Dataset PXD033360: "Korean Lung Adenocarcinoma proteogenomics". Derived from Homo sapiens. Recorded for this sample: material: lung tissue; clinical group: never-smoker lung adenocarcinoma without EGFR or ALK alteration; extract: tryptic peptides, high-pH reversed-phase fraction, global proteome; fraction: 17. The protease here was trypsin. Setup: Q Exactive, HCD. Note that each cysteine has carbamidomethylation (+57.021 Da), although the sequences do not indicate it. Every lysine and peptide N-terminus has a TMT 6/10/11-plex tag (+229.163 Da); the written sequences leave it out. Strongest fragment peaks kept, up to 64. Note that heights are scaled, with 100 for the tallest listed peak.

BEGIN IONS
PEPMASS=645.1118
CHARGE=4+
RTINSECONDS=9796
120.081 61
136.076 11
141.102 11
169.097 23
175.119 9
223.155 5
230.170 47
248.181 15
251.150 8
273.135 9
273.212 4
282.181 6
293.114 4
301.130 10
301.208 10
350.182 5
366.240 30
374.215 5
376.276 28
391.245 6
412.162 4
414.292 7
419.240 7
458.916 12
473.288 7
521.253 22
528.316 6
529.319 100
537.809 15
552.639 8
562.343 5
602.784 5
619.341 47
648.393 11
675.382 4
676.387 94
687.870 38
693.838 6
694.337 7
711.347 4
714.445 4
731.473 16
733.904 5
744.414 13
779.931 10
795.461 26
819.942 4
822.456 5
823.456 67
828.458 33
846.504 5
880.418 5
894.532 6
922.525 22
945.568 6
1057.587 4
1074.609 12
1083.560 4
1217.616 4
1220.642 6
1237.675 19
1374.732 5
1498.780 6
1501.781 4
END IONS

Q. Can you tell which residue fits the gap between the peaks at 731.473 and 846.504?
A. A residue mass of 115.027, that of aspartate (D), matches the observed gap of 115.031.

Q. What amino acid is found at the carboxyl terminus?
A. The residue is lysine (K).

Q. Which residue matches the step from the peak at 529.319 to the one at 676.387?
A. The difference is 147.068, which corresponds to phenylalanine (F), residue mass 147.068.

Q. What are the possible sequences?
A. ALDFFVPALHYEVDAQRK
ID confidence: 0.99

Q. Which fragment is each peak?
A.
* 120.081 = Imm-F
* 136.076 = Imm-Y
* 141.102 = internal PA-CO
* 169.097 = internal PA
* 223.155 = internal LH-CO
* 230.170 = whole tag
* 251.150 = internal LH
* 273.135 = internal HY-CO
* 273.212 = a_1
* 282.181 = internal PAL
* 293.114 = internal YE
* 301.130 = internal HY
* 301.208 = b_1
* 366.240 = y_4++
* 376.276 = y_1
* 414.292 = b_2
* 419.240 = internal PALH
* 458.916 = y_9+++
* 473.288 = y_6++
* 529.319 = b_3
* 537.809 = y_7++
* 552.639 = y_12+++
* 619.341 = y_8++
* 648.393 = a_4
* 676.387 = b_4
* 687.870 = y_9++
* 711.347 = internal PALHYE
* 714.445 = y_4-NH3
* 731.473 = y_4
* 744.414 = y_10++
* 779.931 = y_11++
* 795.461 = a_5
* 819.942 = y_12-NH3++
* 823.456 = b_5
* 828.458 = y_12++
* 846.504 = y_5
* 894.532 = a_6
* 922.525 = b_6
* 945.568 = y_6
* 1057.587 = y_7-NH3
* 1074.609 = y_7
* 1220.642 = y_8-NH3
* 1237.675 = y_8
* 1374.732 = y_9

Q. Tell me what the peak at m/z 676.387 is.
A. The identity of the m/z 676.387 peak is b_4: the first 4 residues (ALDF), charge 1+.